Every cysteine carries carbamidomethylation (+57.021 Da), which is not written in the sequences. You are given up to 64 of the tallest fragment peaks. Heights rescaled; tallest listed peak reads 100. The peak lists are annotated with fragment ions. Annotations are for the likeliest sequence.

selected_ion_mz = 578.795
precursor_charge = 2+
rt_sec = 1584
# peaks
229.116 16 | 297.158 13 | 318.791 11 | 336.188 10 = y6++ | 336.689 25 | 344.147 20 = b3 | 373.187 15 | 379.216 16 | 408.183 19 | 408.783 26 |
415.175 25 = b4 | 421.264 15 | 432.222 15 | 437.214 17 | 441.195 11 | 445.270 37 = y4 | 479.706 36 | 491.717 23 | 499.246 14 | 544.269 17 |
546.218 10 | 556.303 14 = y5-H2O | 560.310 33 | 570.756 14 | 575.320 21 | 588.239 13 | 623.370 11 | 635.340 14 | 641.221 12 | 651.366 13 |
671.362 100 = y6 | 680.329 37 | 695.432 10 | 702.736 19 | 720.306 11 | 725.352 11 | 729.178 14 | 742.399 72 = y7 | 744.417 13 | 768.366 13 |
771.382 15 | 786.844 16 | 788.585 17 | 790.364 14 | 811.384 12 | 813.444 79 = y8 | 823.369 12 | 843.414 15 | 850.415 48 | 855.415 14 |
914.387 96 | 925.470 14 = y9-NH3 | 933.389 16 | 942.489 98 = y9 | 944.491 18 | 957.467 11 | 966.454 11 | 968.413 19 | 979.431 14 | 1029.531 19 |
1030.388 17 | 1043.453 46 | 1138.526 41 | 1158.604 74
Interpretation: DVEAAPEGQLK
Match confidence: 99%
Modifications: none | Molecular formula: C49H81N13O19 | Theoretical neutral mass: 1155.5772 Da | Intensity explained: 30% | Bonds covered: 5 of 10 | Measured neutral mass: 1155.575 Da | Stretches of unproven order: D1-V2, P6-E7, G8-K11

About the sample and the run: The proteins underwent trypsin digestion. Mass spectrometer used: timsTOF Pro.